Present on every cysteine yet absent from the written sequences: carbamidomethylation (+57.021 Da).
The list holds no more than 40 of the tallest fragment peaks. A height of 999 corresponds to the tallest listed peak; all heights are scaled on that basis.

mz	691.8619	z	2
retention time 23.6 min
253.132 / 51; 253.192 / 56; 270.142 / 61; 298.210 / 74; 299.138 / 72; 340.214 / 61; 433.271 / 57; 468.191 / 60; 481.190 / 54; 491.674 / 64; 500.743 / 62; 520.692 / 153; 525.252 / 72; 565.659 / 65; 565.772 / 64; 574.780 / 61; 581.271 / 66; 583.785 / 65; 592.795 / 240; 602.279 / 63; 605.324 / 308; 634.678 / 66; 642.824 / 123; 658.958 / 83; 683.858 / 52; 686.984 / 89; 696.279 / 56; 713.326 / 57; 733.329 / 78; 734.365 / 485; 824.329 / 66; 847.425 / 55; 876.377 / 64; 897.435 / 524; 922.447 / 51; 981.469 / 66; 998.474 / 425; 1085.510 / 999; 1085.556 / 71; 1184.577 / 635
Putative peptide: VVVSTYQ(deam)SVSGAGK
Confidence: probable, 90%
Formula: C60H99N15O22 | Bond coverage: 6 of 13 | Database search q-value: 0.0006 | From protein: Aspartate-semialdehyde dehydrogenase (asd, A0A0H3C356) | Species: Caulobacter vibrioides | Measured neutral mass: 1381.709 Da
Fragment annotation:
298.210  b3
481.190  internal STYQ(deam)
583.785  y12-H2O²⁺
592.795  y12²⁺
605.324  y7
734.365  y8
847.425  b8-H2O
897.435  y9
998.474  y10
1085.510  y11
1184.577  y12

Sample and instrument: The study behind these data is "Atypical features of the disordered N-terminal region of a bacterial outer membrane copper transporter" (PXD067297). The sample is from Caulobacter vibrioides NA1000. Conditions of this sample: strain: NA1000; medium: PYE. Proteins were cut into peptides with trypsin. Spectra from timsTOF Pro.